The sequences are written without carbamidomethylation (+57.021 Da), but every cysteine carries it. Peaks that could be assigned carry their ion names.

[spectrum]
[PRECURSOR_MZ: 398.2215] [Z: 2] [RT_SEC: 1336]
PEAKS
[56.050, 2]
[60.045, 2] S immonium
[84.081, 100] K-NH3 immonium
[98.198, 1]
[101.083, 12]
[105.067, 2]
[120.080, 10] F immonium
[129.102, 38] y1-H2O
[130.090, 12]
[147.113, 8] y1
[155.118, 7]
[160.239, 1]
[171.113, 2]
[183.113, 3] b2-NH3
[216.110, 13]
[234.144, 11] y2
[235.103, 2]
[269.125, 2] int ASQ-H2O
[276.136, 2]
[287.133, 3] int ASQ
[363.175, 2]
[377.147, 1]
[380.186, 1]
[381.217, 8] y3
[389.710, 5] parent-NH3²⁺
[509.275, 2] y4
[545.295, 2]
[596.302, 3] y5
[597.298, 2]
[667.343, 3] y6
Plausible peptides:
#1 KASQFSK, 0.99
PTMs: none
Formula: C35H58N10O11
Monoisotopic mass: 794.4287 Da
Mass error: -0.3 ppm
Share of listed intensity explained: 75%
Bonds covered: 6 of 6
From protein: Small ribosomal subunit protein uS9 (rpsI, Q04MF5)
Observed mass: 794.428 Da

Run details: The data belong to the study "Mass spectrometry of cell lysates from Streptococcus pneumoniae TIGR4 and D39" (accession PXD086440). Species in the dataset: Streptococcus pneumoniae TIGR4 and Streptococcus pneumoniae D39. Protease for the digest: trypsin. The mass spectrometer used for acquisition was Q Exactive HF.